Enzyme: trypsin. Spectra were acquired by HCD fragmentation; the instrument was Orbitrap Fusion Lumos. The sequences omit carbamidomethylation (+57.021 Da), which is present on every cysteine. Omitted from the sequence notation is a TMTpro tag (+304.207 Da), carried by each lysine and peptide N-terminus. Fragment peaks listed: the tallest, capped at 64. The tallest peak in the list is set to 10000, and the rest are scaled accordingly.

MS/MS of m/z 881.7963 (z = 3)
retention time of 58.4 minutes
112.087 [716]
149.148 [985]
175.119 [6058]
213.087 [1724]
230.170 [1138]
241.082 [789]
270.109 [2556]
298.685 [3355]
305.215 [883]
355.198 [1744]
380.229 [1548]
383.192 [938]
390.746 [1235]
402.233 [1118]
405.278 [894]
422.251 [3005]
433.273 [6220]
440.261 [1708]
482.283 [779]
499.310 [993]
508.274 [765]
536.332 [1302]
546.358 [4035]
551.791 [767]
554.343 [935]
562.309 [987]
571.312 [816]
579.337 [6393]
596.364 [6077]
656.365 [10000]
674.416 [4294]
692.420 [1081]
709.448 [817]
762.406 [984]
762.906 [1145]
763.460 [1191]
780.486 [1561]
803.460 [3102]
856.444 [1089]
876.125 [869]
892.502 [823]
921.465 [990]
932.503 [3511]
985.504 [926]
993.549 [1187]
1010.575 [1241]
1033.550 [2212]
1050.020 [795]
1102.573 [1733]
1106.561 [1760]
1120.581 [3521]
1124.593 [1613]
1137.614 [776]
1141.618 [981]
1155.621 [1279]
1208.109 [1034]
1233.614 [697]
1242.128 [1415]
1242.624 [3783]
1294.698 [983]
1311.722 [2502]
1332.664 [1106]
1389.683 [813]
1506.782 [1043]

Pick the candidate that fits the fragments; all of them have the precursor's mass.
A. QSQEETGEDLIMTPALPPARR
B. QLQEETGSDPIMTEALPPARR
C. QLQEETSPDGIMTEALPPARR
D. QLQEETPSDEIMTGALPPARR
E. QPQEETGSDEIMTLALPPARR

C
A count of matched b and y ions gives 8 for A, 19 for B, 23 for C, 18 for D and 8 for E.

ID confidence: 0.99
Peak identities: 175.119 (y1), 499.310 (y4), 596.364 (y5), 298.685 (y5++), 709.448 (y6), 780.486 (y7), 390.746 (y7++), 1010.575 (y9), 1141.618 (y10), 571.312 (y10++), 1311.722 (y12), 656.365 (y12++), 762.406 (y14++), 856.444 (y16++), 433.273 (b1), 546.358 (b2), 674.416 (b3), 803.460 (b4), 932.503 (b5), 1033.550 (b6), 1120.581 (b7), 1332.664 (b9), 1389.683 (b10), 482.283 (y4-NH3), 579.337 (y5-NH3), 692.420 (y6-NH3), 763.460 (y7-NH3), 892.502 (y8-NH3), 993.549 (y9-NH3), 1124.593 (y10-NH3), 562.309 (y10-H2O++), 1294.698 (y12-NH3), 1506.782 (y14-NH3), 1102.573 (b7-H2O), 405.278 (a1), 876.125 (p-NH3+++), 213.087 (PD internal), 270.109 (PDG internal), 383.192 (PDGI internal), 422.251 (PPAR internal), 112.087 (immonium R-NH3), 305.215 (whole tag), 762.906 (y14++ 13C)